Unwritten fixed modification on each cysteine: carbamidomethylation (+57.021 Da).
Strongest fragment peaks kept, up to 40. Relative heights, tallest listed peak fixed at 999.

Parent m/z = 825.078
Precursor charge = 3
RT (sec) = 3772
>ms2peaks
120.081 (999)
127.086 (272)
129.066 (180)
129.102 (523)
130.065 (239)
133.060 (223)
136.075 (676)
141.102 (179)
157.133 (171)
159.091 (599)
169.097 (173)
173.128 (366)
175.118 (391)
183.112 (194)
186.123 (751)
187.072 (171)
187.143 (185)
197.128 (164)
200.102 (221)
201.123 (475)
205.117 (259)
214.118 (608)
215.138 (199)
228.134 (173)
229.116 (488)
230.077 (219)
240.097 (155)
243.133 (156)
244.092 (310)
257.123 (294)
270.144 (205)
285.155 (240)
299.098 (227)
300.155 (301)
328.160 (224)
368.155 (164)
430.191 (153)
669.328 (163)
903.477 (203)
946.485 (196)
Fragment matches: 205.12 = y2 +VS | 214.12 = b2 +NV | 285.16 = b3 +A | 669.33 = b6 +QQQ | 186.12 = a2
Best candidate: NVAQQQAGGAADQLSSLSLNDSLVS
Match confidence: tentative
Alternative assignments: n/a
Observed mass: 2472.212 Da

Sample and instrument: Protein cleavage by trypsin. Fragmentation type: HCD.